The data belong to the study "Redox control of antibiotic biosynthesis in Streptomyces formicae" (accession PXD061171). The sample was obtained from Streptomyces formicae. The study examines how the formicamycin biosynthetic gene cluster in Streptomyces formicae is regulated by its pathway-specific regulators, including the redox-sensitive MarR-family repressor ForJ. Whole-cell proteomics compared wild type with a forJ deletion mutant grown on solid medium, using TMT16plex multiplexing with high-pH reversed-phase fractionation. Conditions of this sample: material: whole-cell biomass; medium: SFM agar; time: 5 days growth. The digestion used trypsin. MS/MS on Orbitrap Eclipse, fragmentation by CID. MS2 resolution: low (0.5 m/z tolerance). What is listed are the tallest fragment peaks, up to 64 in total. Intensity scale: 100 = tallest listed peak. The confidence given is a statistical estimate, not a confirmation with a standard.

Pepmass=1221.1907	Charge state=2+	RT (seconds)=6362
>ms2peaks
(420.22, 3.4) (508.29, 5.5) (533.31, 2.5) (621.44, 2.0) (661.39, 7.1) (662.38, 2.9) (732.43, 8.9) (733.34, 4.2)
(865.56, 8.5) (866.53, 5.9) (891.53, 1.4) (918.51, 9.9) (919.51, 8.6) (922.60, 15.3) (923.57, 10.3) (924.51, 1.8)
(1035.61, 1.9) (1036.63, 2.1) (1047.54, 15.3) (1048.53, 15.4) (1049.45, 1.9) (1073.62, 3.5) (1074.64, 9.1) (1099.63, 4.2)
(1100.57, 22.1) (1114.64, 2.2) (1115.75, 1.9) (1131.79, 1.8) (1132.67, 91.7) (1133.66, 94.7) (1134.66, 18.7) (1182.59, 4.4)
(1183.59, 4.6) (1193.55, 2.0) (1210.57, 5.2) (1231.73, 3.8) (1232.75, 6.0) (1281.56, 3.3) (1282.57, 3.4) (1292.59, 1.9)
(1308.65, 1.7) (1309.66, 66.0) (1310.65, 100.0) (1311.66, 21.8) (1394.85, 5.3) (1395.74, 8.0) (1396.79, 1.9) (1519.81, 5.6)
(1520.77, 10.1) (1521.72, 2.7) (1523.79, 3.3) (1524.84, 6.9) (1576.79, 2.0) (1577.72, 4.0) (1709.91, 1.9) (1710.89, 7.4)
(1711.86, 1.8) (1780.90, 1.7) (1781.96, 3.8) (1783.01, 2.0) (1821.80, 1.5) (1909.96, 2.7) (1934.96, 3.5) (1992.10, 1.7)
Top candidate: [TMTpro]-DIQAWEYVPLGPFLGK[TMTpro], 0.99
Bond coverage: 13 of 15
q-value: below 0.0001
Precursor neutral mass: 2440.367 Da
Residues the ladder does not order: P12-F13, G15-K16
Fragment assignments:
y8 1132.67
b8 1309.66
y6 922.60
b6 1047.54
y6 iso1 923.57
b5 918.51
b4 732.43
y5 865.56
b3 661.39
y5 iso1 866.53
b10 1519.81
y2 508.29
y10 1394.85
b7 1210.57
a7 1182.59
b4 iso1 733.34
y9 1231.73
b1 420.22
y11 1523.79
b3 iso1 662.38
b2 533.31
y8-H2O 1114.64
y3 621.44
b11 1576.79
b7-NH3 1193.55
y7 1035.61